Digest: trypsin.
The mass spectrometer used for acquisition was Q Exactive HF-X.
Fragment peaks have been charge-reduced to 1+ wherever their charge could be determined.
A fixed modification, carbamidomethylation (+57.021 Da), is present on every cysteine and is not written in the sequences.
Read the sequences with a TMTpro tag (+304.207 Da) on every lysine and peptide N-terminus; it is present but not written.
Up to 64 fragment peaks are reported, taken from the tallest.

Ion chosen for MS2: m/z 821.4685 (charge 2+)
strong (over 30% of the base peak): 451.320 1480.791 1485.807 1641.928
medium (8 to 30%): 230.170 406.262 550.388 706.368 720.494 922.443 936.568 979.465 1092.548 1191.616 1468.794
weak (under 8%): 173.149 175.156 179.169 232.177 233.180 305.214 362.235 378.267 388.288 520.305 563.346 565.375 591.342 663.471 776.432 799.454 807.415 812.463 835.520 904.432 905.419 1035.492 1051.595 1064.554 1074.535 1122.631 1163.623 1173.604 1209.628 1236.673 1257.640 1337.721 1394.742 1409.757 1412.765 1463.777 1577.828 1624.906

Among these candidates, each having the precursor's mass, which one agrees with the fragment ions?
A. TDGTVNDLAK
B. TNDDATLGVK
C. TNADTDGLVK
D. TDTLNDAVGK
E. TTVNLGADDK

The answer is C. Ion matches (b and y): 4 for A, 10 for B, 18 for C, 4 for D and 4 for E.

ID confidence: firm, 99%
Identified fragments: intact tag at 305.214, a1 at 378.267, b1 at 406.262, y1 at 451.320, b2 at 520.305, y2 at 550.388, a3 at 563.346, b3 at 591.342, y3 at 663.471, b4 at 706.368, y4 at 720.494, b5 at 807.415, p-18(2+) at 812.463, y5 at 835.520, b6-18 at 904.432, b6-17 at 905.419, b6 at 922.443, y6 at 936.568, b7 at 979.465, y7 at 1051.595, a8 at 1064.554, b8-18 at 1074.535, b8 at 1092.548, y8 at 1122.631, a9 at 1163.623, b9-18 at 1173.604, b9 at 1191.616, y9 at 1236.673, p at 1641.928